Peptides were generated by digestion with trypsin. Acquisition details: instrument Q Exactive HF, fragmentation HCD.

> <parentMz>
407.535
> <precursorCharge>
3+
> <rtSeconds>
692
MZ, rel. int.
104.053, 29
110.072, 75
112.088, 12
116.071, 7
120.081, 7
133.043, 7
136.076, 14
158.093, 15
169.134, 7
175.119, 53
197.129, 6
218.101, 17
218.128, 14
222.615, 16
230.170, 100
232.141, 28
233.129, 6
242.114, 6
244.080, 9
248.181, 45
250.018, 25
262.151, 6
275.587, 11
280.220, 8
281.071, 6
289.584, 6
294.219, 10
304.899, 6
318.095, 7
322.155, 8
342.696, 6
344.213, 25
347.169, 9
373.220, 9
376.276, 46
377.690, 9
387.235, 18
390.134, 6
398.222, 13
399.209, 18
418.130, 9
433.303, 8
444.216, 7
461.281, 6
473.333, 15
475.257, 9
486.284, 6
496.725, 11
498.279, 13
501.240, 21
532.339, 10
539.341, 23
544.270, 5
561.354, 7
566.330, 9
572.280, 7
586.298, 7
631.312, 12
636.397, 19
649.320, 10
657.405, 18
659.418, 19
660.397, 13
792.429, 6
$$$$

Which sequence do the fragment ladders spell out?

The precursor at m/z 407.535, charge 3+, has a neutral mass of 1219.583 Da.

y series, C-terminal residue first, counted from water plus a proton (19.018):
y1 175.119: +156.101 = R
y2 232.141: +57.022 = G
y3 347.169: +115.028 = D
y4 444.216: +97.047 = P
y5 501.240: +57.024 = G
y6 572.280: +71.040 = A
From: last y ion; to: whole peptide (MH+); difference: 648.31 = a gap, not read here

Take a proton (1.007) as the start and read the b series from the N-terminus:
b1 344.213: +343.206 = N with the terminal +229.16
b2 475.257: +131.044 = M
b4 649.320: +174.063 = tentatively S + S

These steps get as far as (+229.16)-NM[174.063 Da]AGPDGR, leaving the gaps open.

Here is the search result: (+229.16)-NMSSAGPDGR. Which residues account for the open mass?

174.063 = SS (calculated 174.064)
Whole peptide: calculated 1219.582 Da, measured 1219.583.

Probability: 0.99
Fragment assignments:
immonium M: 104.053
immonium R-NH3: 112.088
y1-NH3: 158.093
y1: 175.119
y4^2: 222.615
tag ion: 230.170
y2: 232.141
b1: 344.213
y3: 347.169
y4: 444.216
b2: 475.257
y5: 501.240
b3-H2O: 544.270
y6: 572.280
b4-H2O: 631.312
b4: 649.320